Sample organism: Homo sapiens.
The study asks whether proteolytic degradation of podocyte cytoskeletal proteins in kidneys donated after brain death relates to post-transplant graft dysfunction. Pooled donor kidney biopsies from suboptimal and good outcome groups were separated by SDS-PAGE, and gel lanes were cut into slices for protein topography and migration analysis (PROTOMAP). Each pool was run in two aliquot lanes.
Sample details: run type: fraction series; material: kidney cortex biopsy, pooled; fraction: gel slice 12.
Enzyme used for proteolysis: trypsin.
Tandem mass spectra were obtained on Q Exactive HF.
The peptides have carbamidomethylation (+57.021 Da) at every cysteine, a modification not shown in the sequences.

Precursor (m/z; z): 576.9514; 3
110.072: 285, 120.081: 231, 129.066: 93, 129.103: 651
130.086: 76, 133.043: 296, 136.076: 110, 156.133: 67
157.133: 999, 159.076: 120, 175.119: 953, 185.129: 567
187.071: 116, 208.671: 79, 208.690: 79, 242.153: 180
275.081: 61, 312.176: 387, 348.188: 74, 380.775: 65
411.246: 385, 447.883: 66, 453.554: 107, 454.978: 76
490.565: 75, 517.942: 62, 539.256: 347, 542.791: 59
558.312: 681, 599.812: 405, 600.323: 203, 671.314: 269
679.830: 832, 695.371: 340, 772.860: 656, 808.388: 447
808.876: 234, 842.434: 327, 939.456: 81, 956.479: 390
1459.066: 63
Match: LAGECGGKNFHFVHR
P(correct): 99%
Not ruled out: none close
Monoisotopic mass: 1727.8314 Da; Precursor error: +0.5 ppm; Intensity explained: 83%; Cleavages seen: 13 of 14; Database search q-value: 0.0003; Taxon: Homo sapiens
Identified fragments:
110.072: 285 (imm H), 120.081: 231 (imm F), 129.066: 93 (int. AG), 129.103: 651 (?)
130.086: 76 (?), 133.043: 296 (imm C(cam)), 136.076: 110 (?), 156.133: 67 (?)
157.133: 999 (a2), 159.076: 120 (int. GE-CO), 175.119: 953 (y1), 185.129: 567 (b2)
187.071: 116 (int. GE), 208.671: 79 (?), 208.690: 79 (?), 242.153: 180 (b3)
275.081: 61 (int. CGG), 312.176: 387 (y2), 348.188: 74 (y5 2+), 380.775: 65 (?)
411.246: 385 (y3), 447.883: 66 (?), 453.554: 107 (?), 454.978: 76 (?)
490.565: 75 (?), 517.942: 62 (?), 539.256: 347 (y14 3+), 542.791: 59 (y8 2+)
558.312: 681 (y4), 599.812: 405 (y10 2+), 600.323: 203 (?), 671.314: 269 (y11-NH3 2+)
679.830: 832 (y11 2+), 695.371: 340 (y5), 772.860: 656 (y13 2+), 808.388: 447 (y14 2+)
808.876: 234 (?), 842.434: 327 (y6), 939.456: 81 (y7-NH3), 956.479: 390 (y7)
1459.066: 63 (?)